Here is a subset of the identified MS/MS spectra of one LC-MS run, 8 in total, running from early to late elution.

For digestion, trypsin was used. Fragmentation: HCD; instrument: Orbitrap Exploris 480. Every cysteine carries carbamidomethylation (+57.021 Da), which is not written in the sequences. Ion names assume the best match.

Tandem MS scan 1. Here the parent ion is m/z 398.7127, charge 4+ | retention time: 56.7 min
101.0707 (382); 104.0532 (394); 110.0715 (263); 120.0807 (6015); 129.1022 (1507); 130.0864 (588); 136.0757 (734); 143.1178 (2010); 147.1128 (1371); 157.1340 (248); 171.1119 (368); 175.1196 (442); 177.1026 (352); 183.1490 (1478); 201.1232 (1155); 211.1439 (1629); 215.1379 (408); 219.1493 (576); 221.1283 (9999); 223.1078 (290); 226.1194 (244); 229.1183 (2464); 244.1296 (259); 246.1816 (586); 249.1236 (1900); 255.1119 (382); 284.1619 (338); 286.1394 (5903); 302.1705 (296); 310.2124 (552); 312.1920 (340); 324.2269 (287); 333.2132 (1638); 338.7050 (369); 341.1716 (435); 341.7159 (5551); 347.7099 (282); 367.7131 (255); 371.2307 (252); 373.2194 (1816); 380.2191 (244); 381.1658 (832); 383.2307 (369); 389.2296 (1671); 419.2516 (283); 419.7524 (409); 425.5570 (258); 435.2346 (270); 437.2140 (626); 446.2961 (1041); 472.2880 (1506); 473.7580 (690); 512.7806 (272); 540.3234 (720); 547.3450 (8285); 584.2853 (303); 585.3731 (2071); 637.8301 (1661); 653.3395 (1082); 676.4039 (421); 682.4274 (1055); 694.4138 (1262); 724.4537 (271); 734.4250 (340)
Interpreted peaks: 120.08 is imm. F; 136.08 is imm. Y; 175.12 is y1; 177.10 is a2; 425.56 is y10+++; 512.78 is y8++; 637.83 is y10++; 653.34 is y5
First choice: FGISYDKKPAYFR, high, 90%
Mods: none
Bonds covered: 4 of 12
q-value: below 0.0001

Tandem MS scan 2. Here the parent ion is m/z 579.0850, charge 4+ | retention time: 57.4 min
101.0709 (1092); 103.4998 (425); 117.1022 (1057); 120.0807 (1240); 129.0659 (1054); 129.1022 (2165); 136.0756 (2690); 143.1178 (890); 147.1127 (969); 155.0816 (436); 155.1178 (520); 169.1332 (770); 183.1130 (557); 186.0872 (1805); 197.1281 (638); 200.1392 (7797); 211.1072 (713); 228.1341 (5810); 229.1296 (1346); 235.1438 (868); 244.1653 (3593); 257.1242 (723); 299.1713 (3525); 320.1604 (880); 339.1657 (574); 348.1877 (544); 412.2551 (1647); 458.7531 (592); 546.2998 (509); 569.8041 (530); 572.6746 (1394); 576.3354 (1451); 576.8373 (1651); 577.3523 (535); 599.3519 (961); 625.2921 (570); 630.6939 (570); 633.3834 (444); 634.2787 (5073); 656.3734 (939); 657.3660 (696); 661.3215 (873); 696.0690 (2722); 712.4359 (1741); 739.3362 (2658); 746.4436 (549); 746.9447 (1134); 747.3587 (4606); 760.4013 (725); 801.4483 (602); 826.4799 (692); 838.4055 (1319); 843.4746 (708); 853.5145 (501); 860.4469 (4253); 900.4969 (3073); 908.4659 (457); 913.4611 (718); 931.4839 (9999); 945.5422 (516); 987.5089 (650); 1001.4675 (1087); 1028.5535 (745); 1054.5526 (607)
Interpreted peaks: 101.07 is imm. Q; 129.10 is y1-H2O; 147.11 is y1; 200.14 is a2; 211.11 is b2-NH3; 228.13 is b2; 630.69 is y19+++; 696.07 is y21+++; 843.47 is b17++; 853.51 is y8; 945.54 is y19++
First choice: VQPVAEAVKAPVAEAPKAPIAEK, high, 90%
Mods: none
Bonds covered: 5 of 22
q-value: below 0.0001
Likely interfering peptide: GAGAGMLQNIPK (2+, m/z 578.81): 129.07 is b2; 186.09 is b3; 244.17 is y2; 257.12 is b4; 599.35 is y5; 712.44 is y6; 900.50 is y8; 913.46 is b10; 1028.55 is y10

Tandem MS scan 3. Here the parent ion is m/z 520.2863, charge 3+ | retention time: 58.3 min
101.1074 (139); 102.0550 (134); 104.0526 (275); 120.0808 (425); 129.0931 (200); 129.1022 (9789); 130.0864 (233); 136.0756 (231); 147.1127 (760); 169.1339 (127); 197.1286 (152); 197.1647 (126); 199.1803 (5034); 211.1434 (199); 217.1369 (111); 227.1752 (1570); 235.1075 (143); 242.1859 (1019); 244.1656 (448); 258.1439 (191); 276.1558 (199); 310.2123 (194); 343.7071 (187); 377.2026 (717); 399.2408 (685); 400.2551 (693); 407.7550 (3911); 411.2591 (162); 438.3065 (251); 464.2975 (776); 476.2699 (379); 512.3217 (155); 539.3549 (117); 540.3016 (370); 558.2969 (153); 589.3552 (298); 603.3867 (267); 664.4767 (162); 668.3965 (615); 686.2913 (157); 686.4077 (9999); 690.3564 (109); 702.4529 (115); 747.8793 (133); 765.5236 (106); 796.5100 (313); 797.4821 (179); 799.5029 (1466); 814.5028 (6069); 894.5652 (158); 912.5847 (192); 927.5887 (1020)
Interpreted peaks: 101.11 is a1; 102.06 is imm. E; 120.08 is imm. F; 129.10 is y1-H2O; 130.09 is y1-NH3; 147.11 is y1; 211.14 is b4-NH3++; 242.19 is b2; 244.17 is y2; 438.31 is b4
First choice: KLPVVFSTEQADPK, high, 90%
Mods: none
Bonds covered: 4 of 13
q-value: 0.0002

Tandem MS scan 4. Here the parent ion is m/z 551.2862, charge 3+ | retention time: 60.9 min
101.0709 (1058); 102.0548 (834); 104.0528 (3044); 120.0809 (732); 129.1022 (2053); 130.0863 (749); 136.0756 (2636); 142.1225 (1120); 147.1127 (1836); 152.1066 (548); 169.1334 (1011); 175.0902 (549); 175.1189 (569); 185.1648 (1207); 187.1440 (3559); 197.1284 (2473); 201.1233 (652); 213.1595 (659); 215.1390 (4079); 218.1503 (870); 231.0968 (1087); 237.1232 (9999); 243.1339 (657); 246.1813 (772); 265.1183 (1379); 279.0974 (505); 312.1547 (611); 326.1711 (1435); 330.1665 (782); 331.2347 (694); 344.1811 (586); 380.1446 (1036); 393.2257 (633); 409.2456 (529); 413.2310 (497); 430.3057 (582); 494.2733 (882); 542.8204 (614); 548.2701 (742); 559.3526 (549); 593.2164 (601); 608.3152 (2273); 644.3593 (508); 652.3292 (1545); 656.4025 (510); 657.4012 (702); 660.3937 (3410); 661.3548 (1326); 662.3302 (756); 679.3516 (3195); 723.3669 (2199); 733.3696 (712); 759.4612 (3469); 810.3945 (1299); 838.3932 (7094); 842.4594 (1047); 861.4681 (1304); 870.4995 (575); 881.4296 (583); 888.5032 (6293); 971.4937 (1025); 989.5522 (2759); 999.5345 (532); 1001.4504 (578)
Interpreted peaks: 102.05 is imm. E; 104.05 is imm. M; 120.08 is imm. F; 175.12 is y1; 215.14 is a2; 243.13 is b2; 393.23 is y3; 494.27 is y4; 608.32 is y5; 662.33 is y6-NH3; 679.35 is y6; 810.39 is y7; 842.46 is b8; 881.43 is y8
First choice: IEKEGLTAMANTAFR, very high, 99%
Mods: none
Bonds covered: 8 of 14
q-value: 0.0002
Likely interfering peptide: LTEVTEVLAK (2+, m/z 551.82): 147.11 is y1; 218.15 is y2; 331.23 is y3; 344.18 is b3; 430.31 is y4; 660.39 is y6; 759.46 is y7; 888.50 is y8; 989.55 is y9

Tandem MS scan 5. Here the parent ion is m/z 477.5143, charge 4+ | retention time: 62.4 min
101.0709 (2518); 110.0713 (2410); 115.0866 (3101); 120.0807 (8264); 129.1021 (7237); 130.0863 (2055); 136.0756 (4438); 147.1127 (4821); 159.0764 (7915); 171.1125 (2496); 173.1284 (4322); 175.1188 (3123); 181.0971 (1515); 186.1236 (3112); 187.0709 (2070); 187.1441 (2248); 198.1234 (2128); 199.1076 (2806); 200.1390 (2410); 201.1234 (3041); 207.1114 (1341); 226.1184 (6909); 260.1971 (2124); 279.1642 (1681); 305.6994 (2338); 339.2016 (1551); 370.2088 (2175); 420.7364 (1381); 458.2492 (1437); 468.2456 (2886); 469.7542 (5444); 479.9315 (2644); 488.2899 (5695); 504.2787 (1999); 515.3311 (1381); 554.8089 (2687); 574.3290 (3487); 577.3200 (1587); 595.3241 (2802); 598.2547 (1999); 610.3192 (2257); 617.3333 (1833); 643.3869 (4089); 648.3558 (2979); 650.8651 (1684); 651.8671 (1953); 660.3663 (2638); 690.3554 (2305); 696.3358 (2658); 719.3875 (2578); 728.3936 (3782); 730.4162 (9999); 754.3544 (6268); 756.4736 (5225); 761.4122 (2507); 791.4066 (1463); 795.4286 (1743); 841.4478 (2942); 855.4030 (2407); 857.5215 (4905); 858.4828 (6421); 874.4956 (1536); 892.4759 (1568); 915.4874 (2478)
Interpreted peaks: 110.07 is imm. H; 159.08 is a2; 175.12 is y1; 187.07 is b2; 458.25 is y9++; 479.93 is y14+++; 504.28 is y4; 574.33 is y17+++; 650.87 is y13++; 660.37 is y6; 719.39 is y14++; 915.49 is y9
First choice: DAGLLHISGKPSAGVSLER, high, 90%
Mods: none
Bonds covered: 7 of 18
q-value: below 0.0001
Likely interfering peptide: IGKEIPFATDTLK (3+, m/z 478.27): 147.11 is y1; 171.11 is b2; 260.20 is y2; 577.32 is y5; 648.36 is y6; 795.43 is y7; 892.48 is y8

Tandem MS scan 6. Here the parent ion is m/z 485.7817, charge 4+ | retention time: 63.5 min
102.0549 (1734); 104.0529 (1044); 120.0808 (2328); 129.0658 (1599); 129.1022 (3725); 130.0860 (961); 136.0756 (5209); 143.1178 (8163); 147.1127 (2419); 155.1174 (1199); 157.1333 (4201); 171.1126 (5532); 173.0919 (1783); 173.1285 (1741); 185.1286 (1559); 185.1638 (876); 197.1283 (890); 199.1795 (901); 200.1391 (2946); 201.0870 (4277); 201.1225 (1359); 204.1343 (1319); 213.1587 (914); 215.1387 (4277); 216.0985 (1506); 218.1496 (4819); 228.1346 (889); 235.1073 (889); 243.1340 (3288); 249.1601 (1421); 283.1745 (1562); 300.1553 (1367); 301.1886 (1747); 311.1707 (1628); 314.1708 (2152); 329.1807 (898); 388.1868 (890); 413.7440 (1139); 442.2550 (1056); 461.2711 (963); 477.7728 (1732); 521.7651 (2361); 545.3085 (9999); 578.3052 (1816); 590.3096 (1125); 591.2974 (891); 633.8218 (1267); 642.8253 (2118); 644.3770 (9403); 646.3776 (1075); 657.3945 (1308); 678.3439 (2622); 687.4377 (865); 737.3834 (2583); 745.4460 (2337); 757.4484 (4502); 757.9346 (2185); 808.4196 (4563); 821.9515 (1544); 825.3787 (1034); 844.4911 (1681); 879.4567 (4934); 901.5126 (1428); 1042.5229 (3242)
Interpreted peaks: 102.05 is imm. E; 129.10 is y1-H2O; 130.09 is y1-NH3; 147.11 is y1; 157.13 is a2; 185.13 is b2; 204.13 is y2; 657.39 is y11++; 687.44 is y6; 821.95 is y14++
First choice: ALIEAELEQQKKEIIGK, high, 90%
Mods: none
Bonds covered: 6 of 16
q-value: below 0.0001
Likely interfering peptide: VAELYAAFEKDAK (3+, m/z 485.59): 171.11 is b2; 218.15 is y2; 300.16 is b3; 461.27 is y4; 737.38 is y6; 808.42 is y7; 879.46 is y8; 1042.52 is y9

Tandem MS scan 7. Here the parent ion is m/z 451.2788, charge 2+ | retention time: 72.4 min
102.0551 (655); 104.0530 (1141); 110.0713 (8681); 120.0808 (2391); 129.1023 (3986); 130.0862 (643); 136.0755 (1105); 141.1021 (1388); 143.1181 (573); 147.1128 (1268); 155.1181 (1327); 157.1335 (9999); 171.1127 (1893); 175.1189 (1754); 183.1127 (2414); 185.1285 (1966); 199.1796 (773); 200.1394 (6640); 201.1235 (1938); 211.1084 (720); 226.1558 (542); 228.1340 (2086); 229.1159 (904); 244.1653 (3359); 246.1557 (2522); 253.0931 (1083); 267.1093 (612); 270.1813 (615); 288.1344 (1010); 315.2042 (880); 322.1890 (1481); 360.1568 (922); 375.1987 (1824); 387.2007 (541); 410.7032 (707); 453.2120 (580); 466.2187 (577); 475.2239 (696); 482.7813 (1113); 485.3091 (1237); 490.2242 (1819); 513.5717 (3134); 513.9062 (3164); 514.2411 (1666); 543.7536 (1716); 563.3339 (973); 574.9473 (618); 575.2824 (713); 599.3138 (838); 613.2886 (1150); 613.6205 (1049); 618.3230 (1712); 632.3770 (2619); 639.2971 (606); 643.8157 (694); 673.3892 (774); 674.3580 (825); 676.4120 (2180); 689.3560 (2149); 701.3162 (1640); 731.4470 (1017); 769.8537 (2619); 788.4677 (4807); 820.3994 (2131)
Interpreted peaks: 120.08 is imm. F; 129.10 is y1-H2O; 130.09 is y1-NH3; 143.12 is a2; 147.11 is y1; 171.11 is b2; 226.16 is y2-H2O; 244.17 is y2; 270.18 is b3; 315.20 is y3; 485.31 is y5; 632.38 is y6; 731.45 is y7; 788.47 is y8
First choice: IGVFGLAPK, very high, 99%
Mods: none
Bonds covered: 7 of 8
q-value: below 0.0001
Likely interfering peptide: ALNLDAIHDTVHEMAKDEAR (5+, m/z 450.63): 175.12 is y1; 185.13 is b2; 246.16 is y2; 375.20 is y3; 490.22 is y4; 618.32 is y5; 689.36 is y6; 820.40 is y7

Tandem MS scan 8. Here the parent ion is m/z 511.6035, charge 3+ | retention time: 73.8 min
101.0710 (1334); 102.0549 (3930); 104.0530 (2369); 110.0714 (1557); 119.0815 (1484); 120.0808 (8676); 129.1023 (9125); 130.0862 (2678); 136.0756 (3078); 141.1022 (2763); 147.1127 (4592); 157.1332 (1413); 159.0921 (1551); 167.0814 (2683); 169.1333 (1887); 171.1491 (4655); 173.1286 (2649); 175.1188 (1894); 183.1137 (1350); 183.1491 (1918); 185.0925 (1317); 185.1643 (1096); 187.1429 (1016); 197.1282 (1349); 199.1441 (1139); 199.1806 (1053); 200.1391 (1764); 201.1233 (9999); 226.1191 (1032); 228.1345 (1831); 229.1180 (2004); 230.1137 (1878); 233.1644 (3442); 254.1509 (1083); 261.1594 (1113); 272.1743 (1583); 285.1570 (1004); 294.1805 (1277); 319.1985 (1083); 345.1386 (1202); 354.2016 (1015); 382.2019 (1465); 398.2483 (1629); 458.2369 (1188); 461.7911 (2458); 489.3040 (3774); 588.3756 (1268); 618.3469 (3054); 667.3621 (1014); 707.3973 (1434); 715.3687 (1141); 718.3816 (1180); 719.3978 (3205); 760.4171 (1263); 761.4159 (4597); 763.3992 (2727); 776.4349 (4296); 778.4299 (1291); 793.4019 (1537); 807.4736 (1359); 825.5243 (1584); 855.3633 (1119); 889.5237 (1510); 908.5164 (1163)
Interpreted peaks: 102.05 is imm. E; 129.10 is y1-H2O; 130.09 is y1-NH3; 147.11 is y1; 159.09 is imm. W; 200.14 is y2-H2O; 201.12 is y2-NH3; 272.17 is a2; 319.20 is y3; 345.14 is internal NET; 458.24 is b4; 489.30 is y5; 618.35 is y6; 667.36 is b6-H2O; 719.40 is y7
First choice: IWSALNETEGLTAK, high, 85% / something else, very low, 15%
Mods: none
Bonds covered: 6 of 13
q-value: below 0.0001